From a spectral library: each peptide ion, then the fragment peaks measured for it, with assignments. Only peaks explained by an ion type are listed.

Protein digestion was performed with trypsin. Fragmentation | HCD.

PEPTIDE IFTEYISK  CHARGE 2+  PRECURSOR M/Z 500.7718
74.0609, 5 <immonium T>
84.0452, 7 <immonium E-H2O>
84.0815, 8 <immonium K-NH3>
86.0972, 100 <immonium L/I>
102.0555, 5 <immonium E>
120.0811, 30 <immonium F>
129.1025, 9 <y1-H2O>
130.0865, 5 <y1-NH3>
136.0759, 14 <immonium Y>
147.1129, 9 <y1>
231.0959, 3 <internal-TE>
233.1652, 9 <a2>
234.1452, 5 <y2>
347.2290, 2 <y3>
394.1607, 4 <internal-TEY>
740.3806, 4 <y6>
Certainty: 0.99